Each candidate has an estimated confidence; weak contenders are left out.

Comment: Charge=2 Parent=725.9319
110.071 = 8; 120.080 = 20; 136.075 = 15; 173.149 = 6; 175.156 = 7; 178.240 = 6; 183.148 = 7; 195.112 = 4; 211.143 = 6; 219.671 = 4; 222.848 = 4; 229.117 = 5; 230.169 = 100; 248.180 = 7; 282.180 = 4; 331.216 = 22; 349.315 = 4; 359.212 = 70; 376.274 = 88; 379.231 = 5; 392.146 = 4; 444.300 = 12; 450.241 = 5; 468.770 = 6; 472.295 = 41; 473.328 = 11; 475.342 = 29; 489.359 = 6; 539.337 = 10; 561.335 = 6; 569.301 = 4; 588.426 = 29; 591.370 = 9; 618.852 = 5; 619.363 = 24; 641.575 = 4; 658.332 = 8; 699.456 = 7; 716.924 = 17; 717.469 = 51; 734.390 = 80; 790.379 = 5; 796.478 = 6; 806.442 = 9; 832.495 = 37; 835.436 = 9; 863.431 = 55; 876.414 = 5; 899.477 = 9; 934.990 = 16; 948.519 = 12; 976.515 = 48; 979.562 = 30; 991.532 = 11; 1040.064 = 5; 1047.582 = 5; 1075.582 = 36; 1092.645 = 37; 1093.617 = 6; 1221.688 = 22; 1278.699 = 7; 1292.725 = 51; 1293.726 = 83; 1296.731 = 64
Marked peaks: 376.274 [y1], 475.342 [y2], 588.426 [y3], 717.469 [y4], 832.495 [y5], 979.562 [y6], 1092.645 [y7], 359.212 [b1], 472.295 [b2], 619.363 [b3], 734.390 [b4], 863.431 [b5], 976.515 [b6], 1075.582 [b7], 699.456 [y4-H2O], 331.216 [a1], 444.300 [a2], 591.370 [a3], 835.436 [a5], 948.519 [a6], 1047.582 [a7], 716.924 [p-H2O 2+], 392.146 [int FDE], 120.080 [imm. F], 230.169 [whole tag]
Plausible peptides:
1) [TMT6plex]-ELFDELVK[TMT6plex] (confidence 0.99)
PTMs: a TMT 6/10/11-plex tag on the N-terminus and a TMT 6/10/11-plex tag on K8
Formula: C62[13C]8H113N11[15N]2O19
Theoretical neutral mass: 1449.8485 Da
Precursor mass error: +0.5 ppm
Explained intensity: 66%
Bond coverage: 7 of 7
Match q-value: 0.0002
Protein's organism: Felis catus
Residues whose order the peaks leave open: none

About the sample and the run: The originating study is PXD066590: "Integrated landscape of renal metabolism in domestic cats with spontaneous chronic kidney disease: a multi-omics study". The sample was obtained from Felis catus. Experimental condition: material: kidney cortex. The enzyme used for digestion was trypsin. MS/MS acquired on Orbitrap Fusion Lumos.